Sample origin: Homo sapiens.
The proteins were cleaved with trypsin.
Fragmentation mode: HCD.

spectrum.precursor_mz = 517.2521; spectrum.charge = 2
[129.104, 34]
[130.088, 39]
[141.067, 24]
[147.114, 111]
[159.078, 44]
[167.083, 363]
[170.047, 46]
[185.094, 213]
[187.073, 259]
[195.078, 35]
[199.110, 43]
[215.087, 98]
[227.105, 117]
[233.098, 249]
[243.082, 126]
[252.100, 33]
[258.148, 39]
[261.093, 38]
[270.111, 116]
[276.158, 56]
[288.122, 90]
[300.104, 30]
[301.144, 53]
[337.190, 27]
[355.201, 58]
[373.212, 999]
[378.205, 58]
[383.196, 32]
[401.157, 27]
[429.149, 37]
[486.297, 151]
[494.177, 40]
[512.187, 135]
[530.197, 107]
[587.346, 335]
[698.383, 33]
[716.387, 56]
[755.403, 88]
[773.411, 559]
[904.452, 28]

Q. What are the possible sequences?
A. EMGETLPEK
Reliability: high
Also possible: none

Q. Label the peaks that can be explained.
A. {"129.10": "y1-H2O", "130.09": "y1-NH3", "147.11": "y1", "159.08": "internal-GE-CO", "187.07": "internal-GE", "199.11": "internal-PE-CO", "227.11": "internal-PE", "233.10": "a2", "243.08": "b2-H2O", "258.15": "y2-H2O", "261.09": "b2", "270.11": "internal-GET-H2O", "276.16": "y2", "288.12": "internal-GET", "300.10": "b3-H2O", "355.20": "y3-H2O", "373.21": "y3", "378.21": "y7-H2O²⁺", "429.15": "b4-H2O", "486.30": "y4", "530.20": "b5-H2O", "587.35": "y5", "698.38": "y6-H2O", "716.39": "y6", "755.40": "y7-H2O", "773.41": "y7", "904.45": "y8"}

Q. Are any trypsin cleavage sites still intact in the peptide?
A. There are none.